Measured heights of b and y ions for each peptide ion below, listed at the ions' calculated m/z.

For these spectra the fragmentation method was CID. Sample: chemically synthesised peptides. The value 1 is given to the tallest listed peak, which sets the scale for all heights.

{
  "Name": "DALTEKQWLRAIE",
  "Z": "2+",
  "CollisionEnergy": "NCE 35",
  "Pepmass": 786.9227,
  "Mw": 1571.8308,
  "msms": [[261.1445,0.02,"y2"],[300.1554,0.05,"b3"],[332.1816,0.01,"y3"],[401.2031,0.07,"b4"],[458.2560,0.01,"y7++"],[488.2827,0.30,"y4"],[522.3035,0.04,"y8++"],[530.2457,0.08,"b5"],[543.2849,0.01,"b9++"],[601.3668,0.21,"y5"],[621.3355,0.26,"b10++"],[637.3486,0.18,"y10++"],[656.8541,0.31,"b11++"],[658.3406,0.08,"b6"],[693.8906,0.26,"y11++"],[713.3961,1.00,"b12++"],[729.4092,0.56,"y12++"],[915.5047,0.44,"y7"],[972.4785,0.06,"b8"],[1043.5996,0.28,"y8"],[1085.5626,0.10,"b9"],[1172.6422,0.16,"y9"],[1241.6637,0.03,"b10"],[1273.6899,0.10,"y10"],[1312.7008,0.05,"b11"],[1386.7739,0.01,"y11"],[1425.7849,0.01,"b12"]]
}

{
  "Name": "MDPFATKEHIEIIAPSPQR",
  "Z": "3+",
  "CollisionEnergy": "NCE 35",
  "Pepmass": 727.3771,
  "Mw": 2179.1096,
  "msms": [[244.1348,0.01,"y4++"],[247.0747,0.01,"b2"],[292.6612,0.02,"y5++"],[303.1775,0.01,"y2"],[328.1797,0.01,"y6++"],[344.1275,0.02,"b3"],[396.1915,0.01,"b7++"],[400.2303,0.03,"y3"],[441.2638,0.02,"y8++"],[487.2623,0.03,"y4"],[491.1959,0.02,"b4"],[505.7851,0.01,"y9++"],[529.2422,0.05,"b9++"],[562.2330,0.08,"b5"],[562.3271,0.08,"y10++"],[584.3151,1.00,"y5"],[630.8566,0.03,"y11++"],[650.3055,0.12,"b11++"],[655.3522,0.43,"y6"],[663.2807,0.07,"b6"],[695.3779,0.08,"y12++"],[706.8476,0.35,"b12++"],[759.4254,0.03,"y13++"],[763.3896,0.27,"b13++"],[768.4363,0.25,"y7"],[791.3756,0.02,"b7"],[798.9081,0.54,"b14++"],[809.9492,0.08,"y14++"],[845.4678,0.10,"y15++"],[847.4346,0.04,"b15++"],[881.5203,0.12,"y8"],[890.9506,0.02,"b16++"],[919.0020,0.06,"y16++"],[920.4182,0.03,"b8"],[939.4769,0.01,"b17++"],[967.5283,0.12,"y17++"],[1003.5062,0.02,"b18++"],[1010.5629,0.12,"y9"],[1057.4772,0.05,"b9"],[1123.6470,0.02,"y10"],[1170.5612,0.02,"b10"],[1260.7059,0.01,"y11"],[1299.6038,0.01,"b11"],[1389.7485,0.01,"y12"],[1412.6879,0.01,"b12"],[1525.7720,0.01,"b13"],[1596.8091,0.01,"b14"]]
}

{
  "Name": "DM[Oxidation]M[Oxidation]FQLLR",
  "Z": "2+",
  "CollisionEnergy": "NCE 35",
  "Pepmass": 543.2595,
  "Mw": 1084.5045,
  "msms": [[175.1190,0.27,"y1"],[263.0696,0.29,"b2"],[265.1765,0.01,"y4++"],[288.2030,0.48,"y2"],[401.2871,0.74,"y3"],[410.1050,0.28,"b3"],[412.2284,0.08,"y6++"],[485.7461,0.34,"y7++"],[529.3456,0.63,"y4"],[557.1735,0.16,"b4"],[676.4141,0.68,"y5"],[685.2320,0.26,"b5"],[798.3161,0.33,"b6"],[823.4495,1.00,"y6"],[911.4001,0.43,"b7"],[970.4849,0.01,"y7"]]
}

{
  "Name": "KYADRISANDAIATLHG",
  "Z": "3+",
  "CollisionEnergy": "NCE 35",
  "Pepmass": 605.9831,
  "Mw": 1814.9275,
  "msms": [[182.1050,0.01,"b3++"],[213.0982,0.09,"y2"],[214.1186,0.01,"y4++"],[292.1656,0.01,"b2"],[306.1792,0.01,"y6++"],[317.6690,0.01,"b5++"],[326.1823,0.02,"y3"],[363.2027,0.01,"b3"],[374.2110,0.01,"b6++"],[399.2112,0.01,"y8++"],[417.7271,0.01,"b7++"],[427.2299,0.04,"y4"],[453.2456,0.02,"b8++"],[456.2327,0.01,"y9++"],[478.2296,0.02,"b4"],[498.2671,0.15,"y5"],[510.2671,0.04,"b9++"],[535.2673,0.01,"y11++"],[567.7805,0.19,"b10++"],[603.2991,0.01,"b11++"],[611.3511,0.04,"y6"],[634.3307,0.01,"b5"],[659.8411,0.14,"b12++"],[669.8599,0.07,"y13++"],[682.3882,0.10,"y7"],[695.3597,0.06,"b13++"],[727.3734,0.05,"y14++"],[745.8835,0.11,"b14++"],[747.4148,0.04,"b6"],[762.8919,0.38,"y15++"],[797.4152,0.03,"y8"],[802.4255,0.22,"b15++"],[834.4468,0.01,"b7"],[844.4235,1.00,"y16++"],[905.4839,0.01,"b8"],[911.4581,0.02,"y9"],[982.4952,0.01,"y10"],[1019.5269,0.01,"b9"],[1069.5272,0.01,"y11"],[1134.5538,0.01,"b10"],[1182.6113,0.01,"y12"],[1205.5909,0.01,"b11"],[1318.6750,0.01,"b12"],[1338.7124,0.01,"y13"],[1389.7122,0.01,"b13"],[1490.7598,0.01,"b14"]]
}

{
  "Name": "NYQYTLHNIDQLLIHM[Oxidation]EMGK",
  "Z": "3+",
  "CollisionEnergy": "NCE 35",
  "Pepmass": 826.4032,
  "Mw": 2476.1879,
  "msms": [[278.1135,0.10,"b2"],[306.1300,0.01,"y5++"],[335.1747,0.18,"y3"],[374.6595,0.18,"y6++"],[406.1721,0.21,"b3"],[431.2015,0.05,"y7++"],[464.2173,0.09,"y4"],[487.7435,0.09,"y8++"],[544.2856,0.09,"y9++"],[569.2354,0.11,"b4"],[574.2802,0.10,"b9++"],[608.3149,0.20,"y10++"],[611.2527,0.29,"y5"],[631.7936,0.18,"b10++"],[665.8283,0.06,"y11++"],[670.2831,0.17,"b5"],[695.8229,0.42,"b11++"],[722.3704,0.09,"y12++"],[748.3116,0.74,"y6"],[752.3650,0.65,"b12++"],[779.3918,0.31,"y13++"],[783.3672,0.27,"b6"],[847.9213,0.62,"y14++"],[861.3958,0.56,"y7"],[865.4490,0.11,"b14++"],[904.4633,0.35,"y15++"],[920.4261,0.12,"b7"],[933.9785,0.17,"b15++"],[954.9871,1.00,"y16++"],[974.4798,0.49,"y8"],[1007.4962,0.11,"b16++"],[1034.4690,0.10,"b8"],[1072.0175,0.21,"b17++"],[1087.5638,0.15,"y9"],[1100.5481,0.90,"y18++"],[1137.5377,0.50,"b18++"],[1147.5531,0.13,"b9"],[1166.0485,0.14,"b19++"],[1182.0797,0.04,"y19++"],[1215.6224,0.09,"y10"],[1262.5801,0.43,"b10"],[1330.6494,0.07,"y11"],[1390.6385,0.08,"b11"],[1443.7334,0.03,"y12"],[1503.7227,0.08,"b12"],[1557.7764,0.01,"y13"],[1616.8068,0.07,"b13"],[1729.8907,0.04,"b14"]]
}

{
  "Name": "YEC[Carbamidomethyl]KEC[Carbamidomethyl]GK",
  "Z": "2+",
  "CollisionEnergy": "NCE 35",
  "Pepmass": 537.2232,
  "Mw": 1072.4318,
  "msms": [[204.1343,0.08,"y2"],[247.1074,0.04,"y4++"],[291.1230,0.02,"b4++"],[293.1132,0.15,"b2"],[355.6443,0.05,"b5++"],[364.1649,0.53,"y3"],[391.1702,0.43,"y6++"],[453.1439,0.20,"b3"],[455.6915,0.43,"y7++"],[464.1704,0.17,"b7++"],[493.2075,1.00,"y4"],[581.2388,0.11,"b4"],[621.3025,0.76,"y5"],[710.2814,0.45,"b5"],[781.3331,0.51,"y6"],[870.3121,0.24,"b6"],[910.3757,0.39,"y7"],[927.3335,0.12,"b7"]]
}

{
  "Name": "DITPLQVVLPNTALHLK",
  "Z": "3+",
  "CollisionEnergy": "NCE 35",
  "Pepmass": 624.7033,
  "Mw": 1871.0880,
  "msms": [[199.1315,0.01,"y3++"],[229.1183,0.18,"b2"],[260.1969,0.01,"y2"],[291.1921,0.01,"y5++"],[330.1660,0.19,"b3"],[341.7159,0.01,"y6++"],[397.2558,0.01,"y3"],[427.2187,0.01,"b4"],[447.2638,0.23,"y8++"],[503.8058,0.06,"y9++"],[510.3398,0.02,"y4"],[540.3028,0.01,"b5"],[553.3400,0.02,"y10++"],[581.3770,0.03,"y5"],[602.8743,0.03,"y11++"],[666.9036,0.04,"y12++"],[668.3614,0.01,"b6"],[682.4246,0.01,"y6"],[723.4456,0.03,"y13++"],[767.4298,0.01,"b7"],[771.9719,1.00,"y14++"],[796.4676,0.01,"y7"],[806.9565,0.01,"b15++"],[863.4985,0.01,"b16++"],[866.4982,0.02,"b8"],[893.5203,0.16,"y8"],[979.5823,0.01,"b9"],[1006.6044,0.03,"y9"],[1076.6350,0.01,"b10"],[1105.6729,0.01,"y10"],[1204.7412,0.01,"y11"],[1332.7998,0.01,"y12"],[1445.8839,0.01,"y13"]]
}